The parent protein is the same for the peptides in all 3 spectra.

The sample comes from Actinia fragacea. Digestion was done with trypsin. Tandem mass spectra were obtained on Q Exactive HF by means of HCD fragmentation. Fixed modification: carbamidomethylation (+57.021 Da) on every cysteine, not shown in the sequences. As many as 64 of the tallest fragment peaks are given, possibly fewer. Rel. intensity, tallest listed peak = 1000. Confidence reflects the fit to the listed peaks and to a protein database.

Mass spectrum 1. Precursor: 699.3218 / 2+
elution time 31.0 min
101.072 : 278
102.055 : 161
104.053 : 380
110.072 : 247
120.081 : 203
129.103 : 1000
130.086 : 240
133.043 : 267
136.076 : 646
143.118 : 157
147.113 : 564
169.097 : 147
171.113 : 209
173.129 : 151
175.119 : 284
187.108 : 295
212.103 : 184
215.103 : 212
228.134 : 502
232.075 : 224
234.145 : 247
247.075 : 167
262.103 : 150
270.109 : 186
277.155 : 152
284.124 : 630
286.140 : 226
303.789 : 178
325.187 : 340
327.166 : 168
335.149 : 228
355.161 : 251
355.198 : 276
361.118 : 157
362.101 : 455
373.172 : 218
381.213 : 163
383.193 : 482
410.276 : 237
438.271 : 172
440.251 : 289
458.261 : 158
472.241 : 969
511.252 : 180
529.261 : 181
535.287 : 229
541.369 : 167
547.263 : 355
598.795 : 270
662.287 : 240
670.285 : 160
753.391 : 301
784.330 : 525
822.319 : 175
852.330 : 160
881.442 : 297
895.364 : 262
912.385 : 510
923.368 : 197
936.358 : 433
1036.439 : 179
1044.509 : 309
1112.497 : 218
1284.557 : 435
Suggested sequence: IGDSIQNCEFSK (confident, 99%)
What each peak is:
101.072 : 278 (Imm-Q)
102.055 : 161 (Imm-E)
104.053 : 380 (none)
110.072 : 247 (none)
120.081 : 203 (Imm-F)
129.103 : 1000 (y1-H2O)
130.086 : 240 (y1-NH3)
133.043 : 267 (Imm-C(cam))
136.076 : 646 (none)
143.118 : 157 (a2)
147.113 : 564 (y1)
169.097 : 147 (none)
171.113 : 209 (b2)
173.129 : 151 (none)
175.119 : 284 (none)
187.108 : 295 (none)
212.103 : 184 (none)
215.103 : 212 (none)
228.134 : 502 (none)
232.075 : 224 (none)
234.145 : 247 (y2)
247.075 : 167 (none)
262.103 : 150 (none)
270.109 : 186 (none)
277.155 : 152 (none)
284.124 : 630 (none)
286.140 : 226 (b3)
303.789 : 178 (none)
325.187 : 340 (none)
327.166 : 168 (none)
335.149 : 228 (none)
355.161 : 251 (b4-H2O)
355.198 : 276 (none)
361.118 : 157 (none)
362.101 : 455 (none)
373.172 : 218 (b4)
381.213 : 163 (y3)
383.193 : 482 (none)
410.276 : 237 (none)
438.271 : 172 (none)
440.251 : 289 (none)
458.261 : 158 (none)
472.241 : 969 (none)
511.252 : 180 (none)
529.261 : 181 (none)
535.287 : 229 (none)
541.369 : 167 (none)
547.263 : 355 (none)
598.795 : 270 (none)
662.287 : 240 (none)
670.285 : 160 (y5)
753.391 : 301 (none)
784.330 : 525 (y6)
822.319 : 175 (none)
852.330 : 160 (none)
881.442 : 297 (none)
895.364 : 262 (y7-NH3)
912.385 : 510 (y7)
923.368 : 197 (none)
936.358 : 433 (none)
1036.439 : 179 (none)
1044.509 : 309 (none)
1112.497 : 218 (y9)
1284.557 : 435 (y11)

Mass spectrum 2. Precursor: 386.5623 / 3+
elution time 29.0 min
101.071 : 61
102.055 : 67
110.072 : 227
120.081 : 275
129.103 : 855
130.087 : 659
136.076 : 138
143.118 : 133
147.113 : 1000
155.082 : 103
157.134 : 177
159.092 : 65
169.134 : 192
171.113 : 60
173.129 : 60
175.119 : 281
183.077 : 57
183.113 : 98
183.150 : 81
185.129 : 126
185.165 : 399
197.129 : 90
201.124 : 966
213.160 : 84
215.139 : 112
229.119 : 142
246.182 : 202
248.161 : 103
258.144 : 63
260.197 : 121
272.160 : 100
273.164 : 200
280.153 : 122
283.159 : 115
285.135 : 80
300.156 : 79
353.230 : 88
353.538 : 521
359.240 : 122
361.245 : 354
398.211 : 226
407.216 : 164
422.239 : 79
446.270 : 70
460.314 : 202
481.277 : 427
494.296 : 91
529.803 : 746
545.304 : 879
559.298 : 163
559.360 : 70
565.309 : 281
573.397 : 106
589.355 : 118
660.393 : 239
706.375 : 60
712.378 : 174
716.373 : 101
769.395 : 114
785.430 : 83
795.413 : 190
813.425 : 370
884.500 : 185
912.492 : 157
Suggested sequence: VPVRPDFTVK (confident, 99%)
What each peak is:
101.071 : 61 (none)
102.055 : 67 (none)
110.072 : 227 (none)
120.081 : 275 (Imm-F)
129.103 : 855 (y1-H2O)
130.087 : 659 (y1-NH3)
136.076 : 138 (none)
143.118 : 133 (none)
147.113 : 1000 (y1)
155.082 : 103 (none)
157.134 : 177 (none)
159.092 : 65 (none)
169.134 : 192 (a2)
171.113 : 60 (none)
173.129 : 60 (none)
175.119 : 281 (none)
183.077 : 57 (none)
183.113 : 98 (none)
183.150 : 81 (none)
185.129 : 126 (none)
185.165 : 399 (none)
197.129 : 90 (b2)
201.124 : 966 (none)
213.160 : 84 (none)
215.139 : 112 (none)
229.119 : 142 (none)
246.182 : 202 (y2)
248.161 : 103 (none)
258.144 : 63 (none)
260.197 : 121 (none)
272.160 : 100 (none)
273.164 : 200 (none)
280.153 : 122 (none)
283.159 : 115 (none)
285.135 : 80 (none)
300.156 : 79 (none)
353.230 : 88 (PVR internal)
353.538 : 521 (y9^3+)
359.240 : 122 (none)
361.245 : 354 (none)
398.211 : 226 (none)
407.216 : 164 (none)
422.239 : 79 (none)
446.270 : 70 (none)
460.314 : 202 (none)
481.277 : 427 (y8^2+)
494.296 : 91 (y4)
529.803 : 746 (y9^2+)
545.304 : 879 (none)
559.298 : 163 (none)
559.360 : 70 (none)
565.309 : 281 (PVRPD internal)
573.397 : 106 (none)
589.355 : 118 (none)
660.393 : 239 (none)
706.375 : 60 (y6)
712.378 : 174 (PVRPDF internal)
716.373 : 101 (none)
769.395 : 114 (none)
785.430 : 83 (none)
795.413 : 190 (none)
813.425 : 370 (none)
884.500 : 185 (a8)
912.492 : 157 (b8)

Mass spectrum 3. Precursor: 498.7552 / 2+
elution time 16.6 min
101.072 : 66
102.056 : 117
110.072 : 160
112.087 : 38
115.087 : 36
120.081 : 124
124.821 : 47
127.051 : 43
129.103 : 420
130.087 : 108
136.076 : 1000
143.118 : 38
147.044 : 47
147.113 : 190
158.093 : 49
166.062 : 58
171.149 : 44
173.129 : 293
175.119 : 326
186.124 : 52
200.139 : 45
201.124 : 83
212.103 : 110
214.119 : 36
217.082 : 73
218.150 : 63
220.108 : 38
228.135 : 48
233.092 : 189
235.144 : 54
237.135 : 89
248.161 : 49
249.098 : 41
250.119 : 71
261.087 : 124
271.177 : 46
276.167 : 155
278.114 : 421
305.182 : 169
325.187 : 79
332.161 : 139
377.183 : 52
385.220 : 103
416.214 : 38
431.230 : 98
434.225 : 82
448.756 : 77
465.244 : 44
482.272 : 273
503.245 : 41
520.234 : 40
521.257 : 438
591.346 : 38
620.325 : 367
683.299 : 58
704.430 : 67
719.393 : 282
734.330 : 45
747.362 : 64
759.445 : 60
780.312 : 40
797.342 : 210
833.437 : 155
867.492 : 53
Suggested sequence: YNVVSEGTK (confident, 99%)
What each peak is:
101.072 : 66 (none)
102.056 : 117 (Imm-E)
110.072 : 160 (none)
112.087 : 38 (none)
115.087 : 36 (none)
120.081 : 124 (none)
124.821 : 47 (none)
127.051 : 43 (none)
129.103 : 420 (y1-H2O)
130.087 : 108 (y1-NH3)
136.076 : 1000 (Imm-Y)
143.118 : 38 (none)
147.044 : 47 (none)
147.113 : 190 (y1)
158.093 : 49 (none)
166.062 : 58 (none)
171.149 : 44 (none)
173.129 : 293 (none)
175.119 : 326 (none)
186.124 : 52 (NV-CO internal)
200.139 : 45 (none)
201.124 : 83 (none)
212.103 : 110 (none)
214.119 : 36 (NV internal)
217.082 : 73 (SE internal)
218.150 : 63 (none)
220.108 : 38 (none)
228.135 : 48 (none)
233.092 : 189 (none)
235.144 : 54 (none)
237.135 : 89 (none)
248.161 : 49 (y2)
249.098 : 41 (none)
250.119 : 71 (a2)
261.087 : 124 (b2-NH3)
271.177 : 46 (none)
276.167 : 155 (none)
278.114 : 421 (b2)
305.182 : 169 (y3)
325.187 : 79 (none)
332.161 : 139 (none)
377.183 : 52 (b3)
385.220 : 103 (none)
416.214 : 38 (y4-H2O)
431.230 : 98 (none)
434.225 : 82 (y4)
448.756 : 77 (none)
465.244 : 44 (none)
482.272 : 273 (none)
503.245 : 41 (y5-H2O)
520.234 : 40 (none)
521.257 : 438 (y5)
591.346 : 38 (none)
620.325 : 367 (y6)
683.299 : 58 (none)
704.430 : 67 (none)
719.393 : 282 (y7)
734.330 : 45 (none)
747.362 : 64 (none)
759.445 : 60 (none)
780.312 : 40 (none)
797.342 : 210 (none)
833.437 : 155 (y8)
867.492 : 53 (none)

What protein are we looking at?
Titin-like isoform X3 (LOC116288075, A0A6P8HDK5, Actinia tenebrosa).